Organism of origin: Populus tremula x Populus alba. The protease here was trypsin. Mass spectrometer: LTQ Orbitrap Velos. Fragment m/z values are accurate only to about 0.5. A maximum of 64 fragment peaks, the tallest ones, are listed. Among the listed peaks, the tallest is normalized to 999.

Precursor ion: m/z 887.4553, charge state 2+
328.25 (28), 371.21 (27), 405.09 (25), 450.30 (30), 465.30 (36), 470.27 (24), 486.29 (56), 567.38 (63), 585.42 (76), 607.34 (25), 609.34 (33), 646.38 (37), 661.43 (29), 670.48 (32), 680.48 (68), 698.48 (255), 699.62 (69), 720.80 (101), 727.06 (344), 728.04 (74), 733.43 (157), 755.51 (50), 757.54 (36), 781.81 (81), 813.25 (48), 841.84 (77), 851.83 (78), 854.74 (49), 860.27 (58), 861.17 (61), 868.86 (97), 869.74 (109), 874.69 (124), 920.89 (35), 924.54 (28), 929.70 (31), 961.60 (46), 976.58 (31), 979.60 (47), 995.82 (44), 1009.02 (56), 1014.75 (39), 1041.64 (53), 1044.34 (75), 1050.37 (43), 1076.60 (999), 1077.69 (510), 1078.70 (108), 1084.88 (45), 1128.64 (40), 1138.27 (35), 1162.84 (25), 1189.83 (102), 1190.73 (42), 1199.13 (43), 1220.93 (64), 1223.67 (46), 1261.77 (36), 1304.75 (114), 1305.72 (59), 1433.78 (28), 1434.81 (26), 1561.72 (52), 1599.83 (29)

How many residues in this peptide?
Peptide length = 16 residues.

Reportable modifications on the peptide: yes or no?
No.

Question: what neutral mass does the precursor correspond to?
1772.896 Da [(m/z − 1.00728) × 2].

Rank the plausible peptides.
  VLGAEDLPVFSLQDDR	0.99

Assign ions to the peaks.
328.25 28 ?
371.21 27 ?
405.09 25 ?
450.30 30 ?
465.30 36 ?
470.27 24 b(5)
486.29 56 ?
567.38 63 b(6)-H2O
585.42 76 b(6)
607.34 25 ?
609.34 33 ?
646.38 37 y(5)
661.43 29 ?
670.48 32 a(7)
680.48 68 b(7)-H2O
698.48 255 b(7)
699.62 69 b(7) iso1
720.80 101 ?
727.06 344 ?
728.04 74 ?
733.43 157 y(6)
755.51 50 ?
757.54 36 ?
781.81 81 y(14)++
813.25 48 ?
841.84 77 ?
851.83 78 ?
854.74 49 ?
860.27 58 ?
861.17 61 ?
868.86 97 ?
869.74 109 ?
874.69 124 ?
920.89 35 ?
924.54 28 ?
929.70 31 ?
961.60 46 y(8)-H2O
976.58 31 ?
979.60 47 y(8)
995.82 44 ?
1009.02 56 ?
1014.75 39 ?
1041.64 53 b(10)
1044.34 75 ?
1050.37 43 ?
1076.60 999 y(9)
1077.69 510 y(9) iso1
1078.70 108 ?
1084.88 45 ?
1128.64 40 b(11)
1138.27 35 ?
1162.84 25 ?
1189.83 102 y(10)
1190.73 42 y(10) iso1
1199.13 43 ?
1220.93 64 ?
1223.67 46 b(12)-H2O
1261.77 36 ?
1304.75 114 y(11)
1305.72 59 y(11) iso1
1433.78 28 y(12)
1434.81 26 y(12) iso1
1561.72 52 ?
1599.83 29 b(15)

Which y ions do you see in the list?
y5, y6, y8, y9, y10, y11, y12 and y14.

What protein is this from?
Uncharacterized protein (POPTR_005G056100v4, A0ACC0SXX7, Populus trichocarpa), residues 261 to 276.

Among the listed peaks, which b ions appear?
b5, b6, b7, b10, b11 and b15.

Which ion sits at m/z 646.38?
m/z 646.38 is identified as y(5), representing the last 5 residues (LQDDR), charge 1+.